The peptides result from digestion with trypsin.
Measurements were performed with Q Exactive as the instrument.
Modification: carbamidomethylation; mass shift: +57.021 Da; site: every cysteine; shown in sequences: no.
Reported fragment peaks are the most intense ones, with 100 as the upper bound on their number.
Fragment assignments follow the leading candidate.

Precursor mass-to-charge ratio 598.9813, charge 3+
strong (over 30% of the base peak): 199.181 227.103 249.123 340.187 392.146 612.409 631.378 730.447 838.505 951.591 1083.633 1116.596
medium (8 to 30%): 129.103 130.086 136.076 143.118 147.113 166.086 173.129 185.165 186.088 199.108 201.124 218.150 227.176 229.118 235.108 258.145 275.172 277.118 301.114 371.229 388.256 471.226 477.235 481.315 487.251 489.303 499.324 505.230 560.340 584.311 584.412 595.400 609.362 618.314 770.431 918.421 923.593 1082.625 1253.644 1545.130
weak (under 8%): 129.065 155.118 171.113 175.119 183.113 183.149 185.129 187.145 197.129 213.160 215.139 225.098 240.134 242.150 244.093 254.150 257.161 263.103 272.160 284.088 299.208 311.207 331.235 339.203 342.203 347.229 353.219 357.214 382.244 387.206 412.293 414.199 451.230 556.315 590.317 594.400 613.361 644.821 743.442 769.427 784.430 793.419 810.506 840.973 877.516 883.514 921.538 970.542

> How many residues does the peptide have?
16 residues long.

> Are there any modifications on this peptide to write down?
None to report.

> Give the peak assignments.
* 147.113 = y1 +K
* 275.172 = y2 +Q
* 388.256 = y3 +L
* 489.303 = y4 +T
* 560.340 = y5 +A
* 631.378 = y6 +A
* 730.447 = y7 +V
* 877.516 = y8 +F
* 277.118 = b2 +FE
* 392.146 = b3 +D
* 505.230 = b4 +L
* 618.314 = b5 +L
* 918.421 = b8 +GQD
* 129.103 = y1-18
* 130.086 = y1-17
* 257.161 = y2-18
* 258.145 = y2-17
* 371.229 = y3-17
* 272.160 = y5-17(2+)
* 613.361 = y6-18
* 357.214 = y7-17(2+)
* 249.123 = a2
* 477.235 = a4
* 590.317 = a5
* 242.150 = int(VAA)
* 301.114 = int(GQD)
* 342.203 = int(DLL)
* 414.199 = int(LGQD)

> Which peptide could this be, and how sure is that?
FEDLLGQDFVAATLQK
Est. probability: 0.99

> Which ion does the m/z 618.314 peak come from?
You are looking at b5 at m/z 618.314, which corresponds to the first 5 residues (FEDLL), charge 1+.